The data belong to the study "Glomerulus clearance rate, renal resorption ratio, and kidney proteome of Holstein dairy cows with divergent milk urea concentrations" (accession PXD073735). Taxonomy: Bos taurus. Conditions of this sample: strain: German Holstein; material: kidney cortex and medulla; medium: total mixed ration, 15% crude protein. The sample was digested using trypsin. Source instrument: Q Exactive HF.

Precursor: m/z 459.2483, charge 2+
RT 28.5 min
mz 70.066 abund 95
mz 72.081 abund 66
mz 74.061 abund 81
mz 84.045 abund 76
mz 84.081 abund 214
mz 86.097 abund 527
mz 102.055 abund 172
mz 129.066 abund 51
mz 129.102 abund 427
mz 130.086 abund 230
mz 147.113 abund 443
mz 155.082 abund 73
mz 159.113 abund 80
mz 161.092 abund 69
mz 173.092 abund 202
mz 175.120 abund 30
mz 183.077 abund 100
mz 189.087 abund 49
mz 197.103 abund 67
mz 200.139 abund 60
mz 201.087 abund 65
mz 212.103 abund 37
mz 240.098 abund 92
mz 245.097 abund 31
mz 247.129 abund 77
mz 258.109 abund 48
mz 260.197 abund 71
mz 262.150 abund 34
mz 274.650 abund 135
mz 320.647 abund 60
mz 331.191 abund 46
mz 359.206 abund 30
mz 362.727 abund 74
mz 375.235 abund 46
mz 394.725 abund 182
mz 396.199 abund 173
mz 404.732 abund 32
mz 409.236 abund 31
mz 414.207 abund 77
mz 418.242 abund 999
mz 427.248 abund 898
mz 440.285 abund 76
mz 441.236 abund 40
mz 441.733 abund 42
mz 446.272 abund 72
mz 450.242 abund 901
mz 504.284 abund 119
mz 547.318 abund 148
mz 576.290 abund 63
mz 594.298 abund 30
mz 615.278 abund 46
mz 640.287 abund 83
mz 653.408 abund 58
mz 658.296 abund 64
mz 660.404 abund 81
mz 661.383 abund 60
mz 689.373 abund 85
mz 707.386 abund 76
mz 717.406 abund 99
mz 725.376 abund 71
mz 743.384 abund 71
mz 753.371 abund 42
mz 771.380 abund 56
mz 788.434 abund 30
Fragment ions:
70.066 → immonium P
84.045 → immonium E-H2O
84.081 → immonium K-NH3
86.097 → immonium L/I
102.055 → a1
129.066 → internal AG
129.102 → y1-H2O
130.086 → y1-NH3
147.113 → y1
173.092 → a2
183.077 → b2-H2O
201.087 → b2
240.098 → b3-H2O
245.097 → internal PM[Oxidation]
247.129 → b5-H2O^2
258.109 → b3
260.197 → y2
320.647 → b6-H2O^2
359.206 → y6^2
362.727 → y7-CH4SO^2
394.725 → y7^2
396.199 → b4-H2O
414.207 → b4
427.248 → precursor-CH4SO^2
440.285 → y4-CH4SO
450.242 → precursor-H2O^2
504.284 → y4
594.298 → b6-CH4SO
640.287 → b6-H2O
653.408 → y6-CH4SO
658.296 → b6
707.386 → b7-CH4SO
717.406 → y6
743.384 → a7
753.371 → b7-H2O
771.380 → b7
Ranking:
1) EAGRPM[Oxidation]IK | 0.98
Modifications: oxidation on M6
Molecular formula: C38H68N12O12S
Monoisotopic mass: 916.4800 Da
Mass error: +2.2 ppm
Intensity explained: 70%
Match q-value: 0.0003
Order taken from the database: P5-M6